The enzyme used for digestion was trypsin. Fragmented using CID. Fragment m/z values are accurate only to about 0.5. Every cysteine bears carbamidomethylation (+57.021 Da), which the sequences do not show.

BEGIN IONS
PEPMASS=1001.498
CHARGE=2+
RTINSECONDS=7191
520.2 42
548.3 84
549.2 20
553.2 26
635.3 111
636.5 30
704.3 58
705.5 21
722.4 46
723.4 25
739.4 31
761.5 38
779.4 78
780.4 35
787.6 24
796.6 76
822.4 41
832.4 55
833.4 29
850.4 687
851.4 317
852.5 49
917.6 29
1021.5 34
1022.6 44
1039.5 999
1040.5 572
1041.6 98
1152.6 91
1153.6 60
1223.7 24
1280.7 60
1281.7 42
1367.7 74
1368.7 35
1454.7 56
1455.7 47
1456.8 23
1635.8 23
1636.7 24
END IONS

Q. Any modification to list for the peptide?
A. The answer is yes: cyclisation to pyroglutamate on the N-terminus.

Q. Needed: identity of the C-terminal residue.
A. Lysine, symbol K.

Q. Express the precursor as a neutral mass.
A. 2000.981 Da, from (m/z − 1.00728) × 2.

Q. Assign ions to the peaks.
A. y10 = 1039.5; b8 = 850.4; y10 isotope = 1040.5; b8 isotope = 851.4; b5 = 635.3; y11 = 1152.6; b4 = 548.3; b7 = 779.4; y16 2+ = 796.6; y14 = 1367.7; y11 isotope = 1153.6; y13 = 1280.7; b6-H2O = 704.3; y15 = 1454.7; b8-H2O = 832.4; y15 isotope = 1455.7; b6 = 722.4; y10-NH3 = 1022.6; y13 isotope = 1281.7; a8 = 822.4; b7-H2O = 761.5; y14 isotope = 1368.7; b7 isotope = 780.4; y10-H2O = 1021.5; b5 isotope = 636.5; y12 = 1223.7; b16 isotope = 1636.7; b16 = 1635.8; b4 isotope = 549.2

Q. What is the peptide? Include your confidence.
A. (pyro)-QIWHSSGAIPGGSNFIGYK
Confidence: 0.99
Other contenders: none found